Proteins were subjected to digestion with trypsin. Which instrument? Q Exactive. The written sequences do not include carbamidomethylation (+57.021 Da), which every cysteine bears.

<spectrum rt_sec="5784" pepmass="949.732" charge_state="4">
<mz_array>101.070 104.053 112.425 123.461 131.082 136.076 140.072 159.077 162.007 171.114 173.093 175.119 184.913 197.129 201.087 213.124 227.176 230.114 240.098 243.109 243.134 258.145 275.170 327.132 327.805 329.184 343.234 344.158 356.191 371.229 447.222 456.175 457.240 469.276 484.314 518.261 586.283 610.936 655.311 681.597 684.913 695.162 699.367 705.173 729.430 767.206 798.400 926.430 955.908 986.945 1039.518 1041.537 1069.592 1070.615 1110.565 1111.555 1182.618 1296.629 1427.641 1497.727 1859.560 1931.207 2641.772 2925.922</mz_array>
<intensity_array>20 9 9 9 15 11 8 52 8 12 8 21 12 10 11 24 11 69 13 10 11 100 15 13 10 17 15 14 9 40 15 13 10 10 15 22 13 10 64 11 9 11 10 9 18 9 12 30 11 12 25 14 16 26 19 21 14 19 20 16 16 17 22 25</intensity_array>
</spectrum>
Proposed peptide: SAVLLETNQLITQVAEQTDMLAMNAAIEAAHAGDAGK
Estimated confidence: 90%
Next best: none
Calculated mass: 3794.8819 Da; Bonds covered: 13 of 36; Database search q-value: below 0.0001; Protein: Methyl-accepting transducer domain-containing protein (HMPREF9195_01856, A0AA87NRM8); Protein positions: 586-622
Annotated peaks: 101.070 -> Imm-Q, 104.053 -> Imm-M, 131.082 -> a2, 159.077 -> b2, 258.145 -> b3, 275.170 -> y3, 329.184 -> TQV internal, 343.234 -> a4, 344.158 -> TNQ internal, 356.191 -> NQL internal, 371.229 -> b4, 447.222 -> y5, 457.240 -> TNQL internal, 469.276 -> NQLI internal, 484.314 -> b5, 518.261 -> y6, 655.311 -> y7, 926.430 -> y10, 1039.518 -> y11, 1069.592 -> b10, 1110.565 -> y12, 1497.727 -> y16